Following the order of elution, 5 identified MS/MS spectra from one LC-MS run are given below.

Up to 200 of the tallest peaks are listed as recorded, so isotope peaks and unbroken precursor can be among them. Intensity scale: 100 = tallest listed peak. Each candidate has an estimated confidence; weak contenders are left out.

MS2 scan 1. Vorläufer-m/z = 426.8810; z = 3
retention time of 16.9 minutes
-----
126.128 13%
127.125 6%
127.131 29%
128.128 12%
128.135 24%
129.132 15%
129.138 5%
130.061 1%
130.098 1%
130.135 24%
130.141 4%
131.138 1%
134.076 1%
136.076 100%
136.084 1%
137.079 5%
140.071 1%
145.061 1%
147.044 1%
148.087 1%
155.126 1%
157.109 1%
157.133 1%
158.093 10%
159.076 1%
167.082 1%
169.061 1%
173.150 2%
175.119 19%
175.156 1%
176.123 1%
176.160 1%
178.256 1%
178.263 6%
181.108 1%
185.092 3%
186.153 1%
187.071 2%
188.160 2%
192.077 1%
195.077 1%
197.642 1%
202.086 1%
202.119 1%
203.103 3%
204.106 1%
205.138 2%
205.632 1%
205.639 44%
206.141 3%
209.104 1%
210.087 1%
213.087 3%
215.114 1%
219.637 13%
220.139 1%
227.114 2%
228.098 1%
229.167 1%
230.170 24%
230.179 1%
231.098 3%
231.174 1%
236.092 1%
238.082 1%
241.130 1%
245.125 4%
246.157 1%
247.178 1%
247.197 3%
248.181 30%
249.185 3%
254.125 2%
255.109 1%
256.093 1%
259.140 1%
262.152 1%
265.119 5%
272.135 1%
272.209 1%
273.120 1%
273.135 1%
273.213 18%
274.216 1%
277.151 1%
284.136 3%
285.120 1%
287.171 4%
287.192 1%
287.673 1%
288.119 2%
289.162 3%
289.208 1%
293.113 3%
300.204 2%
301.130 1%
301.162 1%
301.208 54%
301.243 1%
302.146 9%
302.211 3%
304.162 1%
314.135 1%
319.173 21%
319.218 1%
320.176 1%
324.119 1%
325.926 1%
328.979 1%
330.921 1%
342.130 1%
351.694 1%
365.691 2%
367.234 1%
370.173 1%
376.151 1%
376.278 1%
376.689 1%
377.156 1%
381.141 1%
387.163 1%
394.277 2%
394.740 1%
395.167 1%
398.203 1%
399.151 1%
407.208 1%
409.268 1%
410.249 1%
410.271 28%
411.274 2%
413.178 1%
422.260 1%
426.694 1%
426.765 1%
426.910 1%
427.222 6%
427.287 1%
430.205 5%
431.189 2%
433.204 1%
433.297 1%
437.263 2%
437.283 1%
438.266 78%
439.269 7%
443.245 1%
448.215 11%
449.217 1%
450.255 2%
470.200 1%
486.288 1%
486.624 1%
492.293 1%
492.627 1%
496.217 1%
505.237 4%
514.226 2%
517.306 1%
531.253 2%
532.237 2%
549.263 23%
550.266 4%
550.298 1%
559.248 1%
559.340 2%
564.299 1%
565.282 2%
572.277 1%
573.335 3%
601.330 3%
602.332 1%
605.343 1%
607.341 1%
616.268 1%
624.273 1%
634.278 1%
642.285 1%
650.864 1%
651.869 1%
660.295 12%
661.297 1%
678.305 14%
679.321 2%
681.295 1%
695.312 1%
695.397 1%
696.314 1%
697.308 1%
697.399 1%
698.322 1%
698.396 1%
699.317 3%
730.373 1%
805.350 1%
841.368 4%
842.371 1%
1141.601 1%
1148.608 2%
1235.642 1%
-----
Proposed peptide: (tmt)-AHYETEGSR
Probability correct: 99%
Modified residues: a TMT 6/10/11-plex tag on the N-terminus
Formula: C51[13C]4H84N15[15N]O19
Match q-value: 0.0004
Interpreted peaks:
* 136.076 = Imm-Y
* 438.266 = b2
* 301.208 = b1
* 127.131 = tag reporter
* 410.271 = a2
* 130.135 = tag reporter
* 230.170 = intact tag
* 128.135 = tag reporter
* 549.263 = y5
* 319.173 = y3
* 175.119 = y1
* 273.213 = a1
* 129.132 = tag reporter
* 678.305 = y6
* 126.128 = tag reporter
* 219.637 = b2^2+
* 128.128 = tag reporter
* 660.295 = y6-H2O
* 448.215 = y4
* 158.093 = y1-NH3
* 302.146 = y3-NH3
* 439.269 = b2 13C
* 127.125 = tag reporter
* 129.138 = tag reporter
* 265.119 = YE-CO internal
* 430.205 = y4-H2O
* 137.079 = Imm-Y 13C
* 841.368 = y7
* 245.125 = y2-NH3
* 130.141 = tag reporter
* 550.266 = y5 13C
* 203.103 = ET-CO internal
* 231.098 = ET internal
* 601.330 = b3
* 302.211 = b1 13C
* 213.087 = ET-H2O internal
* 573.335 = a3
* 293.113 = YE internal
* 411.274 = a2 13C
* 531.253 = y5-H2O
* 431.189 = y4-NH3
* 187.071 = EG internal
* 532.237 = y5-NH3
* 365.691 = b4^2+
* 288.119 = TEG internal
* 407.208 = b5-H2O^2+
* 262.152 = y2
* 145.061 = GS internal
* 661.297 = y6-H2O 13C
* 301.162 = y3-H2O
* 320.176 = y3 13C
* 220.139 = b2^2+ 13C
* 730.373 = b4
* 231.174 = intact tag 13C
* 449.217 = y4 13C
* 169.061 = EG-H2O internal
* 301.130 = HY internal
* 842.371 = y7 13C
* 273.135 = HY-CO internal
* 157.109 = y1-H2O
* 176.123 = y1 13C
* 274.216 = a1 13C
* 602.332 = b3 13C
* 131.138 = tag reporter
* 159.076 = EG-CO internal
* 204.106 = ET-CO internal 13C

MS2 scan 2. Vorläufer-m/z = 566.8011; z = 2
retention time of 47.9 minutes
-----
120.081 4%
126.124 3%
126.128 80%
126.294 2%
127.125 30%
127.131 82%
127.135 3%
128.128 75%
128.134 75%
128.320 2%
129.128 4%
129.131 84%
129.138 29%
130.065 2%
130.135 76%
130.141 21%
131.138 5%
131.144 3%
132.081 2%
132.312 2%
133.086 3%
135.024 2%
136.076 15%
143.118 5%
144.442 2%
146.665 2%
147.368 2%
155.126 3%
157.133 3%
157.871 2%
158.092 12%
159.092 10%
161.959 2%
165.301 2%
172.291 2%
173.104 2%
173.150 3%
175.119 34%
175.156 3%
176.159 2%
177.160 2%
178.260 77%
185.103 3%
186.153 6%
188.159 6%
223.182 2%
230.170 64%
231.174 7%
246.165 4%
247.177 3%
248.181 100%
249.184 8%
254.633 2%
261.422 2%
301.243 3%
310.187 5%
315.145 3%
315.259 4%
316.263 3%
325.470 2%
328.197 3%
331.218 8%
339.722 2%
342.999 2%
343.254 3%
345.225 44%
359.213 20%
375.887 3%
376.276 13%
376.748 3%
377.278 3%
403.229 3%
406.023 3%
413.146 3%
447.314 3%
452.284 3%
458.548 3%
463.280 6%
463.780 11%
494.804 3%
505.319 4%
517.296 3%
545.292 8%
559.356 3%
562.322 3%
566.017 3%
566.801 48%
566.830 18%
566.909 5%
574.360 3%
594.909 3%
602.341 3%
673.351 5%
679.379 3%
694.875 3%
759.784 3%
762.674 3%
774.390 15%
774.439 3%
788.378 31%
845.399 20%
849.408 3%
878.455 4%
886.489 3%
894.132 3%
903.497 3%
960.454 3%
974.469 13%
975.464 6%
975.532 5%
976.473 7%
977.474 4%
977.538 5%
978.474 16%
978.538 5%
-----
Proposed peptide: (tmt)-EWQDGLR
Probability correct: 95%
Modified residues: a TMT 6/10/11-plex tag on the N-terminus
Formula: C47[13C]4H78N13[15N]O15
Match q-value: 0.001
From protein: CCR4-NOT transcription complex subunit 4 (Cnot4, G3I0P1)
Location: 555-561
Organism: Cricetulus griseus
Interpreted peaks:
* 129.131 = tag reporter
* 127.131 = tag reporter
* 126.128 = tag reporter
* 130.135 = tag reporter
* 128.134 = tag reporter
* 128.128 = tag reporter
* 230.170 = intact tag
* 566.801 = precursor^2+
* 345.225 = y3
* 175.119 = y1
* 788.378 = b4
* 127.125 = tag reporter
* 129.138 = tag reporter
* 130.141 = tag reporter
* 845.399 = b5
* 359.213 = b1
* 774.390 = y6
* 158.092 = y1-NH3
* 159.092 = Imm-W
* 331.218 = a1
* 545.292 = b2
* 231.174 = intact tag 13C
* 131.138 = tag reporter
* 673.351 = b3
* 129.128 = tag reporter
* 328.197 = y3-NH3
* 126.124 = tag reporter
* 127.135 = tag reporter
* 517.296 = a2
* 131.144 = tag reporter

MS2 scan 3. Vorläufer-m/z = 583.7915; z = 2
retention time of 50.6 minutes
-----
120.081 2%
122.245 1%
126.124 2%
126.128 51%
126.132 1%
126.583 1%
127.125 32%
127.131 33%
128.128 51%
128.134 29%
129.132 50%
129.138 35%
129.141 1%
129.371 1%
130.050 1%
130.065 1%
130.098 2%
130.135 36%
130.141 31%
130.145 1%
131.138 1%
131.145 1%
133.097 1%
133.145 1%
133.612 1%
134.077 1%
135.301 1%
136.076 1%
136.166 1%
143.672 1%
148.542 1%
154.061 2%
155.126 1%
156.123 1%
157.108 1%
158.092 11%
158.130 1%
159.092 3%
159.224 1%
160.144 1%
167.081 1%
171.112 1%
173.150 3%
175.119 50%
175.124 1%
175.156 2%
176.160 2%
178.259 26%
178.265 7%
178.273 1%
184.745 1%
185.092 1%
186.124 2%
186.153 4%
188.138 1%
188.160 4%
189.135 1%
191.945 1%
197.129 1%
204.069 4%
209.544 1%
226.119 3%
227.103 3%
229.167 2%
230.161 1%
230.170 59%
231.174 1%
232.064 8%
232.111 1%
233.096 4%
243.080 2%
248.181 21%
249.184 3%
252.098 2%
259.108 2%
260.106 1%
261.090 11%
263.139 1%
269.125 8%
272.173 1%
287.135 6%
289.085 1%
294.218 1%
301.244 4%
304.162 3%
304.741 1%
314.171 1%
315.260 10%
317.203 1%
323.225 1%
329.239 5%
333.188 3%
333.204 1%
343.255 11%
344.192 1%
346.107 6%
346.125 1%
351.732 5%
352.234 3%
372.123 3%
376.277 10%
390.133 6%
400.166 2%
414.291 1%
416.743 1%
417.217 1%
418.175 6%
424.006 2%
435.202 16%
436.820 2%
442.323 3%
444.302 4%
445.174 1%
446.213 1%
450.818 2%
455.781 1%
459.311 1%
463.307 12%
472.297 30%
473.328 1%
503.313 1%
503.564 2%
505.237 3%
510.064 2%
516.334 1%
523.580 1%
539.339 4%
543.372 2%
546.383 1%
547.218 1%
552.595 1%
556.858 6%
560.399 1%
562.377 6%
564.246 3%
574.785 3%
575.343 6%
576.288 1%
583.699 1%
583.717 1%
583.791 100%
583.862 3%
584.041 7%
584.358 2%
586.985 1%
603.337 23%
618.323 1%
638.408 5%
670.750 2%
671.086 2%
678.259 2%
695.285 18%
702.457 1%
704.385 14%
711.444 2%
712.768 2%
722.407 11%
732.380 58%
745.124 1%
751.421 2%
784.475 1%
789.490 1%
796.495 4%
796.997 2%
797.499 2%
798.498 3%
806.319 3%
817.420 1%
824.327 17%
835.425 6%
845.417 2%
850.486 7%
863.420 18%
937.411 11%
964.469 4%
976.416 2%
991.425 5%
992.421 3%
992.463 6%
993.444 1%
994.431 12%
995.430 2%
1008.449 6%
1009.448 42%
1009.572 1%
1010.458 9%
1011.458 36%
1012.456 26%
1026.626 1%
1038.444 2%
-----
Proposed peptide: (tmt)-LEMEMER
Probability correct: 99%
Modified residues: a TMT 6/10/11-plex tag on the N-terminus
Formula: C45[13C]4H84N11[15N]O16S2
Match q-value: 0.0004
Interpreted peaks:
* 583.791 = precursor^2+
* 230.170 = intact tag
* 732.380 = b4
* 128.128 = tag reporter
* 126.128 = tag reporter
* 175.119 = y1
* 129.132 = tag reporter
* 130.135 = tag reporter
* 129.138 = tag reporter
* 127.131 = tag reporter
* 127.125 = tag reporter
* 130.141 = tag reporter
* 472.297 = b2
* 128.134 = tag reporter
* 603.337 = b3
* 695.285 = y5
* 863.420 = b5
* 824.327 = y6
* 435.202 = y3
* 704.385 = a4
* 343.255 = b1
* 158.092 = y1-NH3
* 315.260 = a1
* 287.135 = y2-NH3
* 418.175 = y3-NH3
* 835.425 = a5
* 992.463 = b6
* 575.343 = a3
* 390.133 = EME internal
* 964.469 = a6
* 444.302 = a2
* 304.162 = y2
* 806.319 = y6-H2O
* 564.246 = y4
* 372.123 = EME-H2O internal
* 574.785 = precursor-H2O^2+
* 678.259 = y5-NH3
* 845.417 = b5-H2O
* 126.124 = tag reporter
* 547.218 = y4-NH3
* 231.174 = intact tag 13C
* 157.108 = y1-H2O
* 126.132 = tag reporter
* 130.145 = tag reporter
* 131.145 = tag reporter
* 131.138 = tag reporter
* 129.141 = tag reporter

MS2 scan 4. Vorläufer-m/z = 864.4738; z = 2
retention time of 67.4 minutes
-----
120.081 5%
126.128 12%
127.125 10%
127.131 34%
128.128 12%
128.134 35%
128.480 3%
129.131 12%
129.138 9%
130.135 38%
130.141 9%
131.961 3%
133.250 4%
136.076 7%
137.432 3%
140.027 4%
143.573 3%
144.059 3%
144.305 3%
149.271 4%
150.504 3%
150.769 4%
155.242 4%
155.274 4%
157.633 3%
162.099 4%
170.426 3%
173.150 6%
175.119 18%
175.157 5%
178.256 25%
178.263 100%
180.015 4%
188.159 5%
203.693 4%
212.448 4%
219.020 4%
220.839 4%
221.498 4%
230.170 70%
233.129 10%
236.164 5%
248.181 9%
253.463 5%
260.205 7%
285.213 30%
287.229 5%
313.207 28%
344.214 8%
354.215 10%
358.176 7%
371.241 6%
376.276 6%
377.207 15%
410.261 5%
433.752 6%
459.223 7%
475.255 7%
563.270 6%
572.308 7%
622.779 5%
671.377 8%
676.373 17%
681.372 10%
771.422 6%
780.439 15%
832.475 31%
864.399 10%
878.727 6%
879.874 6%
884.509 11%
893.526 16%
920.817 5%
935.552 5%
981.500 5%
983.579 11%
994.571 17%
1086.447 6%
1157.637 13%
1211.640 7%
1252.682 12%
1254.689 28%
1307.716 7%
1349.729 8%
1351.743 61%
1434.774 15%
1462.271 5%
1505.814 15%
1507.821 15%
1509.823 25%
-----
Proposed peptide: (tmt)-M(ox)PPYTIVYFPVR
Probability correct: 99%
Modified residues: a TMT 6/10/11-plex tag on the N-terminus and oxidation on M1
Formula: C81[13C]4H127N16[15N]O19S
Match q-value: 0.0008
From protein: Glutathione S-transferase (Gstp1, A0A8C2MT86)
Location: 1-12
Organism: Cricetulus griseus
Interpreted peaks:
* 230.170 = intact tag
* 1351.743 = y11
* 130.135 = tag reporter
* 128.134 = tag reporter
* 127.131 = tag reporter
* 832.475 = precursor-CH4SO^2+
* 1254.689 = y10
* 175.119 = y1
* 994.571 = y8
* 676.373 = y11^2+
* 893.526 = y7
* 377.207 = b1
* 780.439 = y6
* 1157.637 = y9
* 129.131 = tag reporter
* 126.128 = tag reporter
* 128.128 = tag reporter
* 884.509 = b6-CH4SO
* 983.579 = b7-CH4SO
* 681.372 = y5
* 354.215 = y3-NH3
* 127.125 = tag reporter
* 130.141 = tag reporter
* 129.138 = tag reporter
* 671.377 = PPYTIV internal
* 459.223 = PPYT internal
* 572.308 = PPYTI internal
* 136.076 = Imm-Y
* 475.255 = PYTI internal
* 358.176 = PPY internal
* 771.422 = b5-CH4SO
* 371.241 = y3
* 410.261 = b2-CH4SO
* 120.081 = Imm-F

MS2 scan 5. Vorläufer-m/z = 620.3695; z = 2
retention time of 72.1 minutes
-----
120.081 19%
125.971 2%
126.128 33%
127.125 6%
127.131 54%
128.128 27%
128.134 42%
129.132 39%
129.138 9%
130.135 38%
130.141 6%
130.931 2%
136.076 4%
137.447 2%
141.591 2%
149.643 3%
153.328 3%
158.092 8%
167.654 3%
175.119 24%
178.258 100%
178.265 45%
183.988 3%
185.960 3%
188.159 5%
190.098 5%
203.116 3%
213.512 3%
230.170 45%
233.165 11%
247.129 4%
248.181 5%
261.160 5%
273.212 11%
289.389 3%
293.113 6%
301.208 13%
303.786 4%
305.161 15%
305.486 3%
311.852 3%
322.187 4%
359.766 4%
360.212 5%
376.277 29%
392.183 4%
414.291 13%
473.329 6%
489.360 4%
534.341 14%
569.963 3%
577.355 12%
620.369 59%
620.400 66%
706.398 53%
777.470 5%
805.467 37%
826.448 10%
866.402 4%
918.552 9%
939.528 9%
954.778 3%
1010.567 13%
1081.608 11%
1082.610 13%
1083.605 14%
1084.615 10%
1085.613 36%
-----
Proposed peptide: (tmt)-AIYEVLFR
Probability correct: 99%
Modified residues: a TMT 6/10/11-plex tag on the N-terminus
Formula: C57[13C]4H95N12[15N]O14
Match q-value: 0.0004
Interpreted peaks:
* 620.369 = precursor^2+
* 127.131 = tag reporter
* 706.398 = b4
* 230.170 = intact tag
* 128.134 = tag reporter
* 129.132 = tag reporter
* 130.135 = tag reporter
* 805.467 = b5
* 126.128 = tag reporter
* 128.128 = tag reporter
* 175.119 = y1
* 120.081 = Imm-F
* 305.161 = y2-NH3
* 534.341 = y4
* 301.208 = b1
* 414.291 = b2
* 577.355 = b3
* 273.212 = a1
* 826.448 = y6
* 939.528 = y7
* 129.138 = tag reporter
* 918.552 = b6
* 158.092 = y1-NH3
* 127.125 = tag reporter
* 130.141 = tag reporter
* 777.470 = a5
* 392.183 = YEV internal
* 136.076 = Imm-Y
* 322.187 = y2

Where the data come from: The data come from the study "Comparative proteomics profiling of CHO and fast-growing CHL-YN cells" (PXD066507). Taxon: Cricetulus griseus. The study compares the proteomes of antibody-producing Chinese hamster lung (CHL-YN) cells, antibody-producing CHO-K1 cells and Chinese hamster lung tissue. The aim is to find which features of the fast-growing CHL-YN host come from the tissue and which are unique to the cell line. Biological triplicates of each group were TMT10plex-labelled, pooled and fractionated into 24 fractions, so each run holds all groups. Recorded for this sample: tmt channels: CHO-K1-IgG cells, CHL-YN-IgG cells, lung tissue (triplicates); fraction: 23. Protease: trypsin. Instrument used: Orbitrap Fusion Lumos. Fragmentation used: HCD.